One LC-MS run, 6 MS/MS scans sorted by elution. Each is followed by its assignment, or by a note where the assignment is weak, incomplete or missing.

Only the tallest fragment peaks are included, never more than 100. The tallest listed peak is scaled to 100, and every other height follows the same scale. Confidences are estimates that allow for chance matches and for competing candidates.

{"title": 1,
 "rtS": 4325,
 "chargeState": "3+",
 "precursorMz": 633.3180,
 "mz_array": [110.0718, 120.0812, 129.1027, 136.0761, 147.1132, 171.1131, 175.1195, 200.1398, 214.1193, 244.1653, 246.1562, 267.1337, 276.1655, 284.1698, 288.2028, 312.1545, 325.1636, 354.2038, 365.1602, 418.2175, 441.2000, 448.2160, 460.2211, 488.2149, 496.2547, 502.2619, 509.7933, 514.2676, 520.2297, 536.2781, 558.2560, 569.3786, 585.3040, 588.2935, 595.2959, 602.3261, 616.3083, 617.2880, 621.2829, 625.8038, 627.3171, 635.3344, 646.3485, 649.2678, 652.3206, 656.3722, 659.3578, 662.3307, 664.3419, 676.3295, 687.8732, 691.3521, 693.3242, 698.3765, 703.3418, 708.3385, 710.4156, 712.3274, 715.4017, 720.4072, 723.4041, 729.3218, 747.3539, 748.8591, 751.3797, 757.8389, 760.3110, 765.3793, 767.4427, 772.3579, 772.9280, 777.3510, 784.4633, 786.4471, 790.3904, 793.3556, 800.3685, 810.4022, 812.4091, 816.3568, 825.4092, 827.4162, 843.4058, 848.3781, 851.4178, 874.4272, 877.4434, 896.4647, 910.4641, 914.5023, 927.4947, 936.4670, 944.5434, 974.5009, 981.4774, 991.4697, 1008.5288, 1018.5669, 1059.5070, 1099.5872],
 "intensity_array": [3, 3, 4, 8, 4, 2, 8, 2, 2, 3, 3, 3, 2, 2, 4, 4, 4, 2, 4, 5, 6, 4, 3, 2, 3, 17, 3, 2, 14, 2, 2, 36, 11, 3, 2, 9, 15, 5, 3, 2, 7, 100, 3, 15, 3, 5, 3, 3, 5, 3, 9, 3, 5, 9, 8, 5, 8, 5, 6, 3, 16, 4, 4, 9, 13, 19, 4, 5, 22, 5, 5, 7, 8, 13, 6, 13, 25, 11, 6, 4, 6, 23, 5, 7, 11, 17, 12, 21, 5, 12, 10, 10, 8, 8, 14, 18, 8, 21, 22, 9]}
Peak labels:
175.1195 → y1 +R
276.1655 → y2 +T
502.2619 → y4 +PE
617.2880 → y5 +D
991.4697 → y8 +VM[+15.9949]K
496.2547 → y8(2+)
877.4434 → y16(2+)
747.3539 → b15(2+)
927.4947 → y8-CH4SO
825.4092 → y15-NH3(2+)
627.3171 → precursor-H2O(3+)
136.0761 → imm Y
Peptide candidates:
* GSSAVGLTAYVM[+15.9949]KDPETR	35%
* something else	65%

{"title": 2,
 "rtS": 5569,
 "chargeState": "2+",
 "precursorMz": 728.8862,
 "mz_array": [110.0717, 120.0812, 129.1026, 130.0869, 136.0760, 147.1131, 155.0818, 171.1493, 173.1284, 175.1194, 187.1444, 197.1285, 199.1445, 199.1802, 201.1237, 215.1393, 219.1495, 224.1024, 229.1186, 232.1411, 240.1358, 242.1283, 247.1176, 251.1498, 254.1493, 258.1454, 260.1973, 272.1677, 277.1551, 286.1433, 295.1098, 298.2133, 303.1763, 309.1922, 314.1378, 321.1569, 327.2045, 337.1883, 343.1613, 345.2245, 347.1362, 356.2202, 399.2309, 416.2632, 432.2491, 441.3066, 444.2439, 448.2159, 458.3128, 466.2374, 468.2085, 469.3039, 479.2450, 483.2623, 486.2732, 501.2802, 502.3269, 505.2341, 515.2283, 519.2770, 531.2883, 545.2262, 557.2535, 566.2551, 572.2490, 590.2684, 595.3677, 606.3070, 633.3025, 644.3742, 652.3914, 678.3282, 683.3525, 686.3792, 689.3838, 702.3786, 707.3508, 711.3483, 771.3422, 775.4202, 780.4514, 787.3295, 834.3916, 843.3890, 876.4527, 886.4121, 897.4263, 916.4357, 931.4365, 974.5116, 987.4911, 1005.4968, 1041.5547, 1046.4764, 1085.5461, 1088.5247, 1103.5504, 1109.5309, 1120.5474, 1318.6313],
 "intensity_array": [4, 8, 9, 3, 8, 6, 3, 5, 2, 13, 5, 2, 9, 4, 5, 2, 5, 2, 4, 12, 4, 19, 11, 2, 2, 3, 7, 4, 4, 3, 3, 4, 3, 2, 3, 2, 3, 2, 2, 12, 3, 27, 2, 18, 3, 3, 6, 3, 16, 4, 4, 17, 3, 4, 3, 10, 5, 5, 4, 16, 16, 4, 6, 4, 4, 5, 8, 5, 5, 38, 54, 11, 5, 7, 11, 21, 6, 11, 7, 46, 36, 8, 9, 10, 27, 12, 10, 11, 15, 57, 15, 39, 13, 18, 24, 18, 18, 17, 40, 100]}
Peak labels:
147.1131 → y1 +K
260.1973 → y2 +I
432.2491 → y4 +GD
519.2770 → y5 +S
689.3838 → y7 +AV
974.5116 → y10 +GDL
155.0818 → b2 +GP
483.2623 → b5 +SLQ
129.1026 → y1-H2O
130.0869 → y1-NH3
479.2450 → y10-NH3(2+)
1085.5461 → y11-NH3
224.1024 → b3-H2O
337.1883 → b4-H2O
Peptide candidates:
* GPSLQGDLAVSGDIK	60%
* something else	40%
Further peaks fit a co-eluting peptide: VFM[+15.9949]SEKEPTDETMLDLQR [z=3] - y1 175.1194, y2 303.1763, y3 416.2632, y4 531.2883, y5 644.3742, y11 1318.6313

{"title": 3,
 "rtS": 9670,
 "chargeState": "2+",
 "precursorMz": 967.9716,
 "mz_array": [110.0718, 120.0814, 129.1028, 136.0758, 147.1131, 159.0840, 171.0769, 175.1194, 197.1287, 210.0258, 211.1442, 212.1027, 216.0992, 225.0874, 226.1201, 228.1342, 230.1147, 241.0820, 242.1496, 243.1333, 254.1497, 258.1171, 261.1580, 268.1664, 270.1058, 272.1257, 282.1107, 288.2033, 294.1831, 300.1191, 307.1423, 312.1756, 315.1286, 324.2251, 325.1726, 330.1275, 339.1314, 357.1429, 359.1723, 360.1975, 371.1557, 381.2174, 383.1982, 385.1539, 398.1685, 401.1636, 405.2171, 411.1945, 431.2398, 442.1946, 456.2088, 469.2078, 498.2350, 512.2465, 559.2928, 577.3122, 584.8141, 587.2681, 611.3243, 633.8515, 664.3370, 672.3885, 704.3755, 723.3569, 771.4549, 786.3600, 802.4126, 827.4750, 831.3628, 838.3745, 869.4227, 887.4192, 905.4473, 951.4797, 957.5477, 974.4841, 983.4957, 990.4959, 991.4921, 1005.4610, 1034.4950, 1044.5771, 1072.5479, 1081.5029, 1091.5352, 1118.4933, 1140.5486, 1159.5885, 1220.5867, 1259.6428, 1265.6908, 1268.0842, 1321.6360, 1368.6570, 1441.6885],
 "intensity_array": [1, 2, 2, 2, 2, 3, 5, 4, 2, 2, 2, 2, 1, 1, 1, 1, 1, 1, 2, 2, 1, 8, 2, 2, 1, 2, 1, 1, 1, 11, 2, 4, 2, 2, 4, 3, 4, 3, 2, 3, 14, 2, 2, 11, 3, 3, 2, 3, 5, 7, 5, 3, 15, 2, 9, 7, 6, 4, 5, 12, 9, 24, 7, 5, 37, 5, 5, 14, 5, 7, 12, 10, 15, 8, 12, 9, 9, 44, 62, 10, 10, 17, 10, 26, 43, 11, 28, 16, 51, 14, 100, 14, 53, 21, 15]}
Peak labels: -
Peptide candidates: unassigned

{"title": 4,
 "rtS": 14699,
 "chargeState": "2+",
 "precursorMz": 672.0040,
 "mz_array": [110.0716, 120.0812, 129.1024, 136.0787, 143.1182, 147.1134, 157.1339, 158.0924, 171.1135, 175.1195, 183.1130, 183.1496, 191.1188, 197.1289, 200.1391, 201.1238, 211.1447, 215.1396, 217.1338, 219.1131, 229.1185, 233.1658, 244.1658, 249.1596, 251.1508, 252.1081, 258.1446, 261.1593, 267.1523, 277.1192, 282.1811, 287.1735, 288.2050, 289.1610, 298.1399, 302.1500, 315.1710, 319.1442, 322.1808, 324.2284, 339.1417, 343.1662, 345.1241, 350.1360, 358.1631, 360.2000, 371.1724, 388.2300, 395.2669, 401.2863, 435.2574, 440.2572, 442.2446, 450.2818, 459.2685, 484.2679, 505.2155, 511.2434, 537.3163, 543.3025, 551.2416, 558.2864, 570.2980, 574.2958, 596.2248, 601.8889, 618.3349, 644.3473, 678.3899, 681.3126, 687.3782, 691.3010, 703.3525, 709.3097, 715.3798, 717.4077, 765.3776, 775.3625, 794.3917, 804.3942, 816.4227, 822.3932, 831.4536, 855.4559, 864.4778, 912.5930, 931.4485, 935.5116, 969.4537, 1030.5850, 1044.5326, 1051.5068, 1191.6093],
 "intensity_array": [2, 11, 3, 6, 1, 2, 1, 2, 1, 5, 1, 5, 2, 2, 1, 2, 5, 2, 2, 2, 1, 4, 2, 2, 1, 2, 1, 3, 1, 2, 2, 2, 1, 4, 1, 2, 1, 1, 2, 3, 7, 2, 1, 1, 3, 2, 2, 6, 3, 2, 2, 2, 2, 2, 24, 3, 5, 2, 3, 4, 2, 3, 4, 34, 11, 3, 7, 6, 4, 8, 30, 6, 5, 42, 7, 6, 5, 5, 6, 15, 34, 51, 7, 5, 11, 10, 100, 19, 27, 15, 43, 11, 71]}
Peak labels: -
Peptide candidates: no confident match
Part of the spectrum fits: NHSPC[+57.0215]IIFLDELDAVGGR [z=3] - y1 175.1195, b2 252.1081, y3 289.1610, b3 339.1417, y4 388.2300, y5 459.2685, y6 574.2958, b5 596.2248, y7 687.3782, b6 709.3097, y8 816.4227, b7 822.3932, y9 931.4485, y10 1044.5326

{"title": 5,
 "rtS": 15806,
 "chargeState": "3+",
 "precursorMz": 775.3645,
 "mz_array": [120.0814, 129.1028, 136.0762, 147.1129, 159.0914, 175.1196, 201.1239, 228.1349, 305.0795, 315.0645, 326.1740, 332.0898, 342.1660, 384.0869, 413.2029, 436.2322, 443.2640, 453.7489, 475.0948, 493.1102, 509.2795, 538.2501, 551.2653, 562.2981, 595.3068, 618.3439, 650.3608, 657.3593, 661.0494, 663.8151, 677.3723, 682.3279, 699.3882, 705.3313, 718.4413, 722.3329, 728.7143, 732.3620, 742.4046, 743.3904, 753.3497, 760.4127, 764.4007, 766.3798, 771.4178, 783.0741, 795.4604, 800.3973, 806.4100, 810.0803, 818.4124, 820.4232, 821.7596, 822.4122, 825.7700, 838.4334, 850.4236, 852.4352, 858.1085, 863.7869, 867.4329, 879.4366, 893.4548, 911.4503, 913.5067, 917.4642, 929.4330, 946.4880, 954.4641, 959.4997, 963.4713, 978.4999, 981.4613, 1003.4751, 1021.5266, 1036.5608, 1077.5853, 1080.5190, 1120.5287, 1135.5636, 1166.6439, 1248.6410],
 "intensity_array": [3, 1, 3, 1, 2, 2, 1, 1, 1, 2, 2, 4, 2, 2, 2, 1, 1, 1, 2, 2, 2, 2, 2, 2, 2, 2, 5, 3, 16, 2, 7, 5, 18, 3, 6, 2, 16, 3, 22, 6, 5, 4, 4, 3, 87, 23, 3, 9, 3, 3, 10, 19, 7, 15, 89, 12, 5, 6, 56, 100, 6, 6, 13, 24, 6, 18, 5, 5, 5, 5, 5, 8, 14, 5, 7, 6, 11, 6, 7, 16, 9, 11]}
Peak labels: -
Peptide candidates: unknown

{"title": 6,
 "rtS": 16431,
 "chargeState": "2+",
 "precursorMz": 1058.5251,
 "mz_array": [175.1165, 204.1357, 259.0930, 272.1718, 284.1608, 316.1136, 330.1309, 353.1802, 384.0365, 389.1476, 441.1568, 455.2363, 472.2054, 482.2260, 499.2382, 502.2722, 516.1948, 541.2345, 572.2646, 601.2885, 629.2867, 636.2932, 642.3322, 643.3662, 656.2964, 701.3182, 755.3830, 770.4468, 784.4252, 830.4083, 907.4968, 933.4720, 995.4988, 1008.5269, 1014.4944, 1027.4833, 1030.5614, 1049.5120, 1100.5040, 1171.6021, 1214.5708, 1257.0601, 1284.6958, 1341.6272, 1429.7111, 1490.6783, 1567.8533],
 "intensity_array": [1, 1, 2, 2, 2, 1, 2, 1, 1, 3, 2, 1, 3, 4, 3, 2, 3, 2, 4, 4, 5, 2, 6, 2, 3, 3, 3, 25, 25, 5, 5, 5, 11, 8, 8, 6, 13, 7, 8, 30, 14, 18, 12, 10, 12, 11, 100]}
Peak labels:
175.1165 → y1 +R
272.1718 → y2 +P
1171.6021 → y11
830.4083 → b8
656.2964 → b7-H2O
1049.5120 → precursor-H2O(2+)
Peptide candidates:
* ESDASALRDNERTAVATGPR	60%
* something else	40%

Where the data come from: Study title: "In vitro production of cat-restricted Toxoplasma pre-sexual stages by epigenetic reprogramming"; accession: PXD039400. Organisms in this study: Homo sapiens and Toxoplasma gondii RH. Experimental condition: strain: RH AP2XII-1 mAID / AP2XI-2 mAID; material: infected human foreskin fibroblast cells; genotype: AP2XII-1 and AP2XI-2 conditional double knockdown (auxin-inducible degron); treatment: indole-3-acetic acid (AP2 depletion); time: 48 h; medium: DMEM with 10% fetal bovine serum. Proteolytic enzyme: trypsin. Instrument = Q Exactive HF.